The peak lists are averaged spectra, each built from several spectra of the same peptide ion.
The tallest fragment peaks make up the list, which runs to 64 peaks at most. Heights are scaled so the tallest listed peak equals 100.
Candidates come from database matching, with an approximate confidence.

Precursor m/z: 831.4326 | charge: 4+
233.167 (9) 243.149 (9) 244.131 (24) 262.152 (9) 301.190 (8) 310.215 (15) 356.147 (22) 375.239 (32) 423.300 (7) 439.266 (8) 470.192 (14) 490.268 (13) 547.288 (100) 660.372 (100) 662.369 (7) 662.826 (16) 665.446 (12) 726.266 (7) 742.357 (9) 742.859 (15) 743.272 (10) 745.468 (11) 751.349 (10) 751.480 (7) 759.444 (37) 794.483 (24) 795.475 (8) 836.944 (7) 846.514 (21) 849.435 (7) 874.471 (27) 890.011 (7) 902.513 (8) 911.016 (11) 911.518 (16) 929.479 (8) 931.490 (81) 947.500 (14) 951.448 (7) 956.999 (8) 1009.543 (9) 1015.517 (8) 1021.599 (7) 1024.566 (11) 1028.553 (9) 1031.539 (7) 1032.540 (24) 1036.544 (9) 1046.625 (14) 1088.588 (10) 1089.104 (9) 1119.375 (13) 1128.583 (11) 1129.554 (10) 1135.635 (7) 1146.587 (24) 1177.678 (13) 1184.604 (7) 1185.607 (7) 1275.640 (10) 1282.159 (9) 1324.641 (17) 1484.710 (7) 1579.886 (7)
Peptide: AK[+43.9898]PVLLEPIMKVEVETPEENTGDVIGDLSR (good)
Mods: carboxylation on K2
Backbone bonds with an ion: 14 of 29
Source protein: Elongation factor G (fusA, P0A6M8)
Order taken from the database: A1-K2, P3-E7, P8-T16, P17-E18, S29-R30
Peaks accounted for:
y(2)+: 262.15
y(3)+: 375.24
y(4)+: 490.27
y(5)+: 547.29
y(6)+: 660.37
y(7)+: 759.44
y(8)+: 874.47
y(9)+: 931.49
y(10)+: 1032.54
y(11)+: 1146.59
y(12)+: 1275.64
b(2)+: 244.13
b(7)+: 795.48
b(16)++: 911.52
b(18)++: 1024.57
b(19)++: 1089.10
y(10)-NH3+: 1015.52
y(11)-H2O+: 1128.58
y(11)-NH3+: 1129.55
y(14)-NH3+: 1484.71
y(14)-H2O++: 742.36
y(14)-NH3++: 742.86
b(16)-H2O++: 902.51
int(PVL): 310.22
int(PEE): 356.15
int(PVLL): 423.30
int(PEEN): 470.19

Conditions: The analysed material came from Escherichia coli. Fragmentation was carried out by HCD.